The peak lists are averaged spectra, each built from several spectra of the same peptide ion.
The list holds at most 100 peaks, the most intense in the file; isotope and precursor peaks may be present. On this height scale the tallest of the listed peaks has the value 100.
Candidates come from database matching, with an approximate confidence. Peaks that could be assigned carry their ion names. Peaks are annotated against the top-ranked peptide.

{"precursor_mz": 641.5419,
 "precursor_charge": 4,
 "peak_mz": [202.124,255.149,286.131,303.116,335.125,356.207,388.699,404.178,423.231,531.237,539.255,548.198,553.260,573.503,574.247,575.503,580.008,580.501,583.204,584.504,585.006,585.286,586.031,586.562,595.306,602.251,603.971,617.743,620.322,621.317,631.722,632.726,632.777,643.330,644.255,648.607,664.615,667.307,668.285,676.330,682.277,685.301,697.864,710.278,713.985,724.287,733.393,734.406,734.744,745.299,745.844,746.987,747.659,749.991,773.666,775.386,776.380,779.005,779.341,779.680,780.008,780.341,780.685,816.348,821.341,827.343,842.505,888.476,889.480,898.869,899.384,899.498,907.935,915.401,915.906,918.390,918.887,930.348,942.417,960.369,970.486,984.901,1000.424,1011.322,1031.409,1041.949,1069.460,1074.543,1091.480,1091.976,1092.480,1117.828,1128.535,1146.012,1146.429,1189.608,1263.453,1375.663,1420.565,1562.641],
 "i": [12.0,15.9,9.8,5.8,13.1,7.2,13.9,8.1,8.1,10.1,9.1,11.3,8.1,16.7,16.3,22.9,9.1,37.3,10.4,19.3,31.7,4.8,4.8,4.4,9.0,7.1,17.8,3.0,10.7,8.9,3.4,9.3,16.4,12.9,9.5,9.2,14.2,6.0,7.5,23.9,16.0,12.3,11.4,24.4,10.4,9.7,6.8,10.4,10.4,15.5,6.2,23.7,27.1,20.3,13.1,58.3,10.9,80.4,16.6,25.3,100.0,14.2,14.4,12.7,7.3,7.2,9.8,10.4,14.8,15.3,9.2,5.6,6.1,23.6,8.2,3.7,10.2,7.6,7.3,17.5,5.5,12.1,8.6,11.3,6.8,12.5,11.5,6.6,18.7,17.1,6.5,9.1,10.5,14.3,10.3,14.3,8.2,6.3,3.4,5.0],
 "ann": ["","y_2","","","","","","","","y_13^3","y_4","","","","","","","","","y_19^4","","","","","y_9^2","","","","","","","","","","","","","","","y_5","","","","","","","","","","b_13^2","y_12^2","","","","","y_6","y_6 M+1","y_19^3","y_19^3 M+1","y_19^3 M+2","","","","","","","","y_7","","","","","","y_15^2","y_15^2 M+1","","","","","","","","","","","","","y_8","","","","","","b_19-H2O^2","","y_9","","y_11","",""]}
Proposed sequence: DLPTFC[+57.0215]HTTDADDWLVHFHVH - very high
Molecular formula: C116H159N31O34S
Calculated monoisotopic mass: 2562.1386 Da
Matched intensity: 28%
Backbone bonds with an ion: 12 of 20

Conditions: The origin of the sample is Zea mays. Frag. method: CID.